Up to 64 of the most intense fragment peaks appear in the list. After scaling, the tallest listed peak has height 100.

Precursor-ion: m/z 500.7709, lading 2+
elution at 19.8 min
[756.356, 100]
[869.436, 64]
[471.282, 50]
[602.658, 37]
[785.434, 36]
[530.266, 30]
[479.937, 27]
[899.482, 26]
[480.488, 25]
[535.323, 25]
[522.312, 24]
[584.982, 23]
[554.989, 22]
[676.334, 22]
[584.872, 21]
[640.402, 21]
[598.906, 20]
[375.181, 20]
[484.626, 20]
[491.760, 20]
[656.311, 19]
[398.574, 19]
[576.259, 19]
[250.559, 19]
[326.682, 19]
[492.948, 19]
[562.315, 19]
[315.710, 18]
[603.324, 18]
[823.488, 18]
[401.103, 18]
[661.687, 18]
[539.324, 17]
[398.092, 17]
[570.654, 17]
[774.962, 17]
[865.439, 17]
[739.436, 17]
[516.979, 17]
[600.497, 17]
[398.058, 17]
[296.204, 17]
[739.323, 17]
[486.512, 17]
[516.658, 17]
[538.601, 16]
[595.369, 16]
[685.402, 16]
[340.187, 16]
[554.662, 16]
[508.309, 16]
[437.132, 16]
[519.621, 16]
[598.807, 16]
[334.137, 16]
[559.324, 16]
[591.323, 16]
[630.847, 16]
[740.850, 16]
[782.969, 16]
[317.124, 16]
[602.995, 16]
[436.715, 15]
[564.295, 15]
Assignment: TNGKEPELL
Estimated confidence: confident, 98%
Also possible: n/a
Precursor mass error: +3.6 ppm
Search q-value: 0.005
Source protein: Large ribosomal subunit protein eL21 (Rpl21, O09167)
Position in protein: 143-151
Protein's organism: Mus musculus
Neutral mass: 999.527 Da
Residues whose order the peaks leave open: G3-E5, P6-E7
Explained peaks: 756.356 b7+; 869.436 b8+; 471.282 y4+; 785.434 y7+; 530.266 b5+; 899.482 y8+; 491.760 prec-H2O++; 739.323 b7-NH3+; 340.187 int PEL

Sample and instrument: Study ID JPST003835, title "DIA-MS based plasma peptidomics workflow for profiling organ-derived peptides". The sample originates from Mus musculus. Experimental condition: material: liver; extract: endogenous peptide extract. Protease: none. Mass spectrometer: timsTOF HT.